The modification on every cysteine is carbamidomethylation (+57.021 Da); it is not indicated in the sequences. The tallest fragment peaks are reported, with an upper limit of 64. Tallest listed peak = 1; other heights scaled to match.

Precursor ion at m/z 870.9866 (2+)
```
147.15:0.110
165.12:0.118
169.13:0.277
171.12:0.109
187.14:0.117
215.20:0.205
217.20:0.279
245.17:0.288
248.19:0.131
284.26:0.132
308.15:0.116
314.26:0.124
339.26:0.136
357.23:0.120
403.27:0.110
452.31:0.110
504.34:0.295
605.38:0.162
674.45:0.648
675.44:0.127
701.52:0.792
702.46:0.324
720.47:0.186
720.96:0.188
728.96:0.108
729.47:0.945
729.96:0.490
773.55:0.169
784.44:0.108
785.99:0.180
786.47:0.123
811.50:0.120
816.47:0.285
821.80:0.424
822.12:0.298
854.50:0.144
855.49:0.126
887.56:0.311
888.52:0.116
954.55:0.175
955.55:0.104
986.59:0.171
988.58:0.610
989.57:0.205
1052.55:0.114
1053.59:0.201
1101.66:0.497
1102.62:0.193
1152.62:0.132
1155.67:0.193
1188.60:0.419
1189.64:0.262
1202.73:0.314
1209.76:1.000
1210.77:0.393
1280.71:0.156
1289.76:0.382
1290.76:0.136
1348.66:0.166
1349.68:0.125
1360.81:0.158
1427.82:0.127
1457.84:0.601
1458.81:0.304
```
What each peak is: b2 = 171.12, y2-NH3 = 215.20, b3 = 284.26, y4 = 403.27, b5 = 452.31, y5 = 504.34, y7 = 674.45, y7 iso1 = 675.44, y15^2+ = 729.47, y8 = 773.55, y16^2+ = 785.99, b9 = 854.50, y9 = 887.56, y9 iso1 = 888.52, y10 = 988.58, y10 iso1 = 989.57, y11 = 1101.66, y11 iso1 = 1102.62, y12 = 1202.73, y13 = 1289.76, y13 iso1 = 1290.76, y14 = 1360.81, y15 = 1457.84, y15 iso1 = 1458.81
Possible identities:
1. GLLPASTLTNVGITGNGR (very strong)
Mods: none | Error: +3.2 ppm | Explained intensity: 43% | Bond coverage: 12 of 17 | Protein's organism: Nitrosopumilus maritimus | Neutral mass: 1739.959 Da | Residues whose order the peaks leave open: G1-L2, G12-I13, G15-R18

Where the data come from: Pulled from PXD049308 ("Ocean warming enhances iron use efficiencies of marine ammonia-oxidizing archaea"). Sampled organism(s): Nitrosopumilus maritimus SCM1. Sample conditions: strain: SCM1; material: whole cells; medium: trace metal clean medium with 1 mM ammonia. Protease: trypsin. Instrument for these spectra: Orbitrap Fusion. Low-resolution MS/MS; allow 0.5 m/z on fragment masses.